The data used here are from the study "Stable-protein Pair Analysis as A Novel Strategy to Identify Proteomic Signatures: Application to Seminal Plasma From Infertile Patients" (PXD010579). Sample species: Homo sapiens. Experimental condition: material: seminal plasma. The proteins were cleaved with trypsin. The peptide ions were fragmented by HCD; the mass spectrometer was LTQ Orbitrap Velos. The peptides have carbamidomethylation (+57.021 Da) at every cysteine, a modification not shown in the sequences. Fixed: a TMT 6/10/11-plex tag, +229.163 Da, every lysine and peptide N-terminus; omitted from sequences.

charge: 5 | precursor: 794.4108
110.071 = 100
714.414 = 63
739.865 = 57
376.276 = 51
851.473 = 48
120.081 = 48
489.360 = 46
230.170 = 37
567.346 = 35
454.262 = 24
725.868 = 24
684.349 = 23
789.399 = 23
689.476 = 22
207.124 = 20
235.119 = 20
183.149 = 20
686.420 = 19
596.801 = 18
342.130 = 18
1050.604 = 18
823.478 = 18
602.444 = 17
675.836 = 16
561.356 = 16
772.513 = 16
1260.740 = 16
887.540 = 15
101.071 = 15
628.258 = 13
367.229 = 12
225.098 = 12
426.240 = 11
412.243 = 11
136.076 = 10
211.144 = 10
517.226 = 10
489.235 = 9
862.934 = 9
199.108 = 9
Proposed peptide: HSLFHPEDTGQVFQVSHSFPHPLYDM[+15.9949]SLLK (probable, 85%); something else (unlikely, 15%)
Modifications: oxidation on M26 | Calculated mass: 3967.0133 Da | Error: +1.1 ppm | Share of listed intensity explained: 91% | From protein: Prostate-specific antigen (KLK3, P07288) | Protein positions: 78-107 | Neutral mass: 3967.018 Da
Assigned peaks: 376.28: y1 | 489.36: y2 | 602.44: y3 | 689.48: y4 | 367.23: b1 | 454.26: b2 | 567.35: b3 | 714.41: b4 | 851.47: b5 | 426.24: b5(2+) | 596.80: b8(2+) | 675.84: b10(2+) | 739.87: b11(2+) | 789.40: b12(2+) | 862.93: b13(2+) | 772.51: y5-CH4SO | 887.54: y6-CH4SO | 1050.60: y7-CH4SO | 1260.74: y9-CH4SO | 686.42: a4 | 823.48: a5 | 183.15: internal PL-CO | 207.12: internal HP-CO | 211.14: internal PL | 225.10: internal SH | 235.12: internal HP | 342.13: internal PED | 489.24: internal PLYD | 628.26: internal PEDTGQ | 101.07: immonium Q | 110.07: immonium H | 120.08: immonium F | 136.08: immonium Y | 230.17: intact tag